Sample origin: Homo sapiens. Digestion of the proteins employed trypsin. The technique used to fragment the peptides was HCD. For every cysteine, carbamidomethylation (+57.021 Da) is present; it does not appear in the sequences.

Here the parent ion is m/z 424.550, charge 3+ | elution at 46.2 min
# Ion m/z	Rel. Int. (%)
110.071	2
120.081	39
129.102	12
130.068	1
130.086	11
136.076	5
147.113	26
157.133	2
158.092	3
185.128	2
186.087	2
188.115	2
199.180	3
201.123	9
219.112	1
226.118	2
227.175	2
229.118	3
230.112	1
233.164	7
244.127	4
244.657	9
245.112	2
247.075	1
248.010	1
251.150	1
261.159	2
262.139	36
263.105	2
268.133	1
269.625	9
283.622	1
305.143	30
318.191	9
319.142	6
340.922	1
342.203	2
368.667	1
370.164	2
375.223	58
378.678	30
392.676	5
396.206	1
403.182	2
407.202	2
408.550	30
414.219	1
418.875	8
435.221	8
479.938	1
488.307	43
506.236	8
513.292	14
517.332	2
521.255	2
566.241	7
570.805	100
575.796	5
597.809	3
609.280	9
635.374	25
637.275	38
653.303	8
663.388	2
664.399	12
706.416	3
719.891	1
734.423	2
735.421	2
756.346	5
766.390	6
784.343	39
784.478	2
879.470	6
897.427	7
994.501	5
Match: MDRYAFLLDK
Estimated probability: 90%
Competing matches: none found
Mods: none; Protein's organism: Homo sapiens
Interpreted peaks: 120.081 immonium F | 129.102 y1-H2O | 130.086 y1-NH3 | 136.076 immonium Y | 147.113 y1 | 188.115 y3^2 | 199.180 int(LL-CO) | 201.123 int(LD-CO) | 219.112 int(AF) | 227.175 int(LL) | 229.118 int(LD) | 233.164 int(FL-CO) | 244.127 y2-H2O | 244.657 y4^2 | 245.112 y2-NH3 | 247.075 b2 | 261.159 int(FL) | 262.139 y2 | 283.622 b4^2 | 318.191 y5^2 | 319.142 b5^2 | 342.203 int(LLD) | 375.223 y3 | 392.676 b6^2 | 418.875 precursor-NH3^3 | 488.307 y4 | 506.236 int(DRYA) | 513.292 y8^2 | 566.241 b4 | 570.805 y9^2 | 609.280 a5 | 635.374 y5 | 637.275 b5 | 706.416 y6 | 756.346 a6 | 784.343 b6 | 897.427 b7